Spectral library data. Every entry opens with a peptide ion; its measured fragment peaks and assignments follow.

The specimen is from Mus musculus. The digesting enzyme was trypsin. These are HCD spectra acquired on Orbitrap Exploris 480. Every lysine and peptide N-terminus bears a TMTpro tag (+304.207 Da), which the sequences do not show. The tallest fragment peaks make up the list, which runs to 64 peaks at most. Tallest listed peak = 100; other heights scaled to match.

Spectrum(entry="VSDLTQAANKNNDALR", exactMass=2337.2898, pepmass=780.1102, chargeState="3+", peaks={101.072: (10, "imm. Q"), 175.120: (66, "y1"), 230.171: 50, 232.178: 14, 233.181: 37, 233.188: 11, 305.215: (70, "intact tag"), 359.241: (97, "y3"), 376.290: (15, "a1"), 388.289: 44, 392.247: 21, 401.737: 10, 404.283: (27, "b1"), 451.322: 32, 457.210: 22, 489.785: 14, 522.360: 60, 555.313: 14, 588.313: (14, "y5"), 606.346: (69, "b3"), 637.388: 21, 665.888: 12, 666.390: 20, 679.885: 30, 680.387: 38, 684.357: 20, 702.356: (21, "y6"), 719.431: (26, "b4"), 774.436: (14, "prec-NH3+++"), 784.457: 12, 798.399: 18, 817.428: 11, 818.429: 15, 820.479: (13, "b5"), 822.440: 11, 823.444: 12, 866.990: (27, "y13++"), 881.510: 27, 882.513: 28, 908.489: 10, 926.459: 25, 943.485: 26, 948.538: (13, "b6"), 968.021: (14, "y15++"), 978.563: 100, 990.542: (11, "b13++"), 1019.577: (14, "b7"), 1080.082: 12, 1080.580: 29, 1088.594: 34, 1089.091: 88, 1197.631: 10, 1198.628: 18, 1202.639: 14, 1203.643: 17, 1248.705: (12, "y8"), 1319.742: (21, "y9"), 1390.782: (16, "y10"), 1518.838: (11, "y11"), 1571.834: 11, 1619.888: (11, "y12"), 2014.037: 13, 2016.034: 30, 2022.056: 12})
Probability: 0.99

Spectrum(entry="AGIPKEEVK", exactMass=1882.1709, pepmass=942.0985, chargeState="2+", peaks={173.150: 4, 230.171: 39, 232.178: 6, 233.181: 11, 305.215: (21, "intact tag"), 348.258: (10, "a1"), 376.253: (31, "b1"), 388.289: 6, 432.272: 4, 433.274: (71, "b2"), 451.322: (40, "y1"), 461.306: 6, 518.365: (52, "a3"), 530.365: (7, "int(PK)"), 545.356: 5, 546.360: (82, "b3"), 550.391: (17, "y2"), 602.885: (4, "b6++"), 659.409: (10, "int(PKE)"), 667.405: (10, "b7++"), 668.920: 6, 669.421: (43, "y6++"), 679.435: (15, "y3"), 702.942: 3, 716.940: (3, "b8++"), 754.474: (8, "y8++"), 788.452: (20, "int(PKEE)"), 789.994: 5, 808.478: (15, "y4"), 859.525: 7, 887.520: (23, "int(PKEEV)"), 933.094: (5, "prec-H2O++"), 1033.627: 9, 1057.628: 3, 1075.717: (9, "b5"), 1105.661: 4, 1108.670: 10, 1175.708: 6, 1176.698: 14, 1177.697: 17, 1180.708: 14, 1181.712: 18, 1182.716: 27, 1204.760: (11, "b6"), 1240.779: (6, "y5"), 1276.747: 3, 1277.754: 4, 1319.825: (6, "y6-H2O"), 1333.803: (17, "b7"), 1336.833: 9, 1337.835: (100, "y6"), 1352.823: 4, 1404.876: (4, "a8"), 1432.872: (13, "b8"), 1450.917: (4, "y7"), 1507.941: (12, "y8"), 1578.980: 9, 1651.017: 3, 1654.021: 12, 1710.048: 4, 1721.064: 10, 1722.053: 32, 1726.060: 28, 1728.067: 56})
Probability: 0.99